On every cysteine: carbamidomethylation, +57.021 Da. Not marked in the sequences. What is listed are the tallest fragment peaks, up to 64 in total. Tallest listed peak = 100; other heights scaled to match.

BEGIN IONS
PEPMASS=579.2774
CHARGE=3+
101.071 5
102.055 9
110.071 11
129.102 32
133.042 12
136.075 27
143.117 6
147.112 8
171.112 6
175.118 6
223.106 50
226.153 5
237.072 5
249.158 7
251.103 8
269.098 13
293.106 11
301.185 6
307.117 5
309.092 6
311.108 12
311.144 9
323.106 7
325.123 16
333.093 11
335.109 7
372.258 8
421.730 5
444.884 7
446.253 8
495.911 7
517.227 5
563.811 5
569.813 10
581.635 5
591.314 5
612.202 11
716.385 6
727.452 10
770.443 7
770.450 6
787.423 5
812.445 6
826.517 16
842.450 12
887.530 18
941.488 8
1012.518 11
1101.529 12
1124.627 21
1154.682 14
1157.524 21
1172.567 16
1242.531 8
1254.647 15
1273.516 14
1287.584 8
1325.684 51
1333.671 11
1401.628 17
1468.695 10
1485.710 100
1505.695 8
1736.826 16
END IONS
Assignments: 1485.710 (y13) | 1325.684 (y12) | 223.106 (a2) | 136.075 (Imm-Y) | 1254.647 (y11) | 133.042 (Imm-C(cam)) | 110.071 (Imm-H) | 1012.518 (y9) | 1468.695 (y13-NH3) | 102.055 (Imm-E) | 941.488 (y8) | 251.103 (b2) | 495.911 (y13+++) | 175.118 (y1) | 591.314 (y5)
Sequence: SYCAEIAHNVSSKNR
Certainty: 0.99
Modified residues: only the fixed ones
Molecular formula: C71H114N24O25S
Theoretical neutral mass: 1734.8108 Da
Share of listed intensity explained: 40%
Bonds covered: 7 of 14
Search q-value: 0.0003
Measured neutral mass: 1734.810 Da
Stretches of unproven order: S1-Y2, E5-I6, H8-V10, S11-N14

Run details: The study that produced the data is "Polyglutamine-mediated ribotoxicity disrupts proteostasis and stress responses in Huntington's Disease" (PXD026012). The study's record names Homo sapiens and Mus musculus. Sample details: method: HCD, Orbitrap MS/MS peak list (MaxQuant). Proteolysis was carried out with trypsin. Fragment m/z values are singly charged equivalents where a charge could be assigned, and as recorded otherwise.